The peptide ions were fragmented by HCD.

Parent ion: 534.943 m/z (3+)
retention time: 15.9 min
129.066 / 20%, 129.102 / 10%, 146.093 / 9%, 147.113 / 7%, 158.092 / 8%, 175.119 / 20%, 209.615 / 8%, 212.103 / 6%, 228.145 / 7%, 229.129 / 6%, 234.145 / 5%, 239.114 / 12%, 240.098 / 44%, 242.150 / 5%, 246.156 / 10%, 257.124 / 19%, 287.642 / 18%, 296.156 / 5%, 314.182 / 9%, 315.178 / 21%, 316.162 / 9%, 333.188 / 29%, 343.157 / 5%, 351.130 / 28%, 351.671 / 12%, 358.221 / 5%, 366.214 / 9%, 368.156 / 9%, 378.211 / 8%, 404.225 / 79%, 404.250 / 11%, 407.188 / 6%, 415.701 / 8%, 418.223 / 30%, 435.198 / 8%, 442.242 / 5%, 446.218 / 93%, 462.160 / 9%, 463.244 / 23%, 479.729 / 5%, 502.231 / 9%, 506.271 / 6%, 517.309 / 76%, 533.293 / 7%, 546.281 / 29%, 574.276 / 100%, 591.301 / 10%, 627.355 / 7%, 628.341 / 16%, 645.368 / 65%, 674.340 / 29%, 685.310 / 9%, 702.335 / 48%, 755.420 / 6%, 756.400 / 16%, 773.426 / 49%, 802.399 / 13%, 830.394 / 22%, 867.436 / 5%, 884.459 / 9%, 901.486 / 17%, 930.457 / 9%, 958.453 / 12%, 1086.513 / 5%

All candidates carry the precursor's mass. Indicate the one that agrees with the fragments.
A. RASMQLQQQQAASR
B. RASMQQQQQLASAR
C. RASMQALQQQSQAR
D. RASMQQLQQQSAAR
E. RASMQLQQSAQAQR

B, that is, RASMQQQQQLASAR. Matches (b and y ions) = 9 for A, 21 for B, 8 for C, 12 for D and 7 for E.

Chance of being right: 0.99
Matched peaks: 158.092 (b3++); 175.119 (y1); 228.145 (b2); 229.129 (y2-NH3); 242.150 (internal QL); 246.156 (y2); 257.124 (internal QQ); 287.642 (b5++); 314.182 (y6-H2O++); 315.178 (b3); 316.162 (y3-NH3); 333.188 (y3); 343.157 (b6-NH3++); 351.671 (b6++); 378.211 (y7-H2O++); 404.225 (y4); 407.188 (b7-NH3++); 415.701 (b7++); 418.223 (a4); 442.242 (y8-H2O++); 446.218 (b4); 479.729 (b8++); 506.271 (y9-H2O++); 517.309 (y5); 546.281 (a5); 574.276 (b5); 591.301 (b10-H2O++); 627.355 (y6-H2O); 628.341 (y6-NH3); 645.368 (y6); 674.340 (a6); 685.310 (b6-NH3); 702.335 (b6); 755.420 (y7-H2O); 756.400 (y7-NH3); 773.426 (y7); 802.399 (a7); 830.394 (b7); 884.459 (y8-NH3); 901.486 (y8); 930.457 (a8); 958.453 (b8); 1086.513 (b9)